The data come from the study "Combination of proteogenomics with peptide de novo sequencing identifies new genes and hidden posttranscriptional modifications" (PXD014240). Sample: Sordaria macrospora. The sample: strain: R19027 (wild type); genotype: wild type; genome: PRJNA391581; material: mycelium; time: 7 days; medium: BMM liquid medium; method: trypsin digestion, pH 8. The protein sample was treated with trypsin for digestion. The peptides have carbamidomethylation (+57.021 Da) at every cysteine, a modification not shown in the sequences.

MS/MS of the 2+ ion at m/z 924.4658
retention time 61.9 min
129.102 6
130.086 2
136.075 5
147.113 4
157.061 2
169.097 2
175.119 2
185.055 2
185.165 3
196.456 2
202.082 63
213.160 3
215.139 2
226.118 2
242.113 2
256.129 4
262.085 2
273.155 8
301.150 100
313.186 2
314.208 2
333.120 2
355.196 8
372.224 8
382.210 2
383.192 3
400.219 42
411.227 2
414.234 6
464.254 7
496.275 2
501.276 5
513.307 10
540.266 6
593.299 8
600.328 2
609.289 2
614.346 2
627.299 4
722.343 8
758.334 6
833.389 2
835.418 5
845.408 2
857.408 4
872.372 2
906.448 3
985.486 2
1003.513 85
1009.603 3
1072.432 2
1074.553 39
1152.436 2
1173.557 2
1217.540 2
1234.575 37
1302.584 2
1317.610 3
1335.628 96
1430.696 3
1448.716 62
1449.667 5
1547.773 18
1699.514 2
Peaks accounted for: 147.113 y1 +K, 464.254 y4 +SMV, 593.299 y5 +E, 722.343 y6 +E, 835.418 y7 +L, 906.448 y8 +A, 1003.513 y9 +P, 1074.553 y10 +A, 1234.575 y11 +C, 1335.628 y12 +T, 1448.716 y13 +I, 1547.773 y14 +V, 202.082 b2 +SN, 301.150 b3 +V, 400.219 b4 +V, 513.307 b5 +I, 614.346 b6 +T, 845.408 b8 +CA, 129.102 y1-H2O, 130.086 y1-NH3, 985.486 y9-H2O, 1217.540 y11-NH3, 609.289 y11-NH3^2+, 1317.610 y12-H2O, 1430.696 y13-H2O, 185.055 b2-NH3, 382.210 b4-H2O, 383.192 b4-NH3, 496.275 b5-NH3, 273.155 a3, 372.224 a4, 169.097 internal AP, 185.165 internal VI-CO, 213.160 internal VI, 215.139 internal IT, 262.085 internal TC, 313.186 internal NVV, 314.208 internal VIT, 333.120 internal TCA, 411.227 internal PALE, 540.266 internal PALEE, 627.299 internal PALEES
What it could be:
1. SNVVITCAPALEESMVK (very high, 99%)
Mods: only the fixed ones | Mass error: +0.1 ppm | Cleavages seen: 13 of 16 | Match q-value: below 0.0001 | Protein match: Presequence protease, mitochondrial (SMACR_03974, A0A8S9A2H5) | Protein positions: 978-994 | Species: Sordaria macrospora